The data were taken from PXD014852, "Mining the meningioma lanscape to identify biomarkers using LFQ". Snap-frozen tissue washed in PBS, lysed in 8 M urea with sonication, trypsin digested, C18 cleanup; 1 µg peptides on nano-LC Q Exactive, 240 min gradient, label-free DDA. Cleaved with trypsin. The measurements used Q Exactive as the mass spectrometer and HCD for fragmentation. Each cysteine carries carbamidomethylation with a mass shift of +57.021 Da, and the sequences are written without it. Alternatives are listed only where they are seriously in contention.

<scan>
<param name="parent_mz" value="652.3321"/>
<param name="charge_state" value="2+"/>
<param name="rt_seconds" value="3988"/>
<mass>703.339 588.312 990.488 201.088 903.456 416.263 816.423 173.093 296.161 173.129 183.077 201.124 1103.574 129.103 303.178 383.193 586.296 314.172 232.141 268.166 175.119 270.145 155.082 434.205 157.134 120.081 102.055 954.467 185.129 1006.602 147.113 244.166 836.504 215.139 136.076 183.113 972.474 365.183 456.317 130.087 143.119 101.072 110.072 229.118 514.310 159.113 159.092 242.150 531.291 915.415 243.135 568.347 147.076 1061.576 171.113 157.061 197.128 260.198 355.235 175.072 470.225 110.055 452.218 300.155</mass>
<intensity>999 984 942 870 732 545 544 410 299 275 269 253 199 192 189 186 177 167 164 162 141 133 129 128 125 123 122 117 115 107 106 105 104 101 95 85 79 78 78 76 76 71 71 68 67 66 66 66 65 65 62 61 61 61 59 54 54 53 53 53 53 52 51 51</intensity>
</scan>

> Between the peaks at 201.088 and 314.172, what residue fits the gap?
It works out to 113.084, which fits leucine or isoleucine (L/I) (residue mass 113.084).

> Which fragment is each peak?
y_1 +R = 175.119; y_2 +G = 232.141; y_3 +A = 303.178; y_4 +L = 416.263; y_5 +D = 531.291; y_6 +G = 588.312; y_7 +D = 703.339; y_8 +L = 816.423; y_9 +S = 903.456; y_10 +S = 990.488; y_11 +L = 1103.574; b_2 +EA = 201.088; b_3 +L = 314.172; y_10-18 = 972.474; b_2-18 = 183.077; b_3-18 = 296.161; b_4-18 = 383.193; b_5-18 = 470.225; a_1 = 102.055; a_2 = 173.093; SS-28 internal = 147.076; SS-18 internal = 157.061; AL-28 internal = 157.134; LS-28 internal = 173.129; SS internal = 175.072; LS-18 internal = 183.113; AL internal = 185.129; LS internal = 201.124; LD internal = 229.118; LAG internal = 242.150; DLA internal = 300.155

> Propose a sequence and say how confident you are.
EALSSLDGDLAGR
Confidence in the match: firm

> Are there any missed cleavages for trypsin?
There are none.

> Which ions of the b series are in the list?
b2 and b3.

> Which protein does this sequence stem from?
Creatine kinase B-type (CKB, P12277), residues 160 to 172.